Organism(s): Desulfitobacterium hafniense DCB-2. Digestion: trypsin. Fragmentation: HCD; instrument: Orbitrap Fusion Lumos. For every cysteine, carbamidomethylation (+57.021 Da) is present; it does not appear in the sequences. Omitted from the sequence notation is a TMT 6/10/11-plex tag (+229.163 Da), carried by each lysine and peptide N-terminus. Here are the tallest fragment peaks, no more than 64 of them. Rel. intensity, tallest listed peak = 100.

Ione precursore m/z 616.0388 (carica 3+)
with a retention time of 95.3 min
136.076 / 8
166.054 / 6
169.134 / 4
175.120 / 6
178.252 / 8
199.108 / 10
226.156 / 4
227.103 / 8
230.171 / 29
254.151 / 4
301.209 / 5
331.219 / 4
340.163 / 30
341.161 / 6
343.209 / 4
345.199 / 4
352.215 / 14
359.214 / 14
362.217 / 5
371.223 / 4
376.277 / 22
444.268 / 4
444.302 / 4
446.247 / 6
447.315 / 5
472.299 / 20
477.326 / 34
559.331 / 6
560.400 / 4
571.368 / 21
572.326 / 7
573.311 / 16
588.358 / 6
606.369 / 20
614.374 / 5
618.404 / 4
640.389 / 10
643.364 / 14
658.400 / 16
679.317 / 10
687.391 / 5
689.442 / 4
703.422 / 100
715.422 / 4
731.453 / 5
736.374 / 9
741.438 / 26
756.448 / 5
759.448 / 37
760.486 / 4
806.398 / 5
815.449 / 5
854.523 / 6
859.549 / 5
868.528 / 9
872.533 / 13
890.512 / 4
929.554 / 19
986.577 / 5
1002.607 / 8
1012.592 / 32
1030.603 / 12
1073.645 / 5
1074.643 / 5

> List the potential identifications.
EIVSTLGTIPETK
Confidence: very high, 99%

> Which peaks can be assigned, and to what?
y4 at 703.422, b5 at 759.448, y2 at 477.326, b8-18 at 1012.592, intact tag at 230.171, b5-18 at 741.438, y1 at 376.277, b3 at 571.368, y3 at 606.369, b2 at 472.299, b7 at 929.554, b4 at 658.400, b1 at 359.214, y4^2+ at 352.215, b6 at 872.533, b8 at 1030.603, int(PE-28) at 199.108, b4-18 at 640.389, a8 at 1002.607, int(PE) at 227.103, b6-18 at 854.523, y3-18 at 588.358, a5 at 731.453, a1 at 331.219, a2 at 444.302, y4-18^2+ at 343.209

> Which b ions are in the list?
b1, b2, b3, b4, b5, b6, b7 and b8.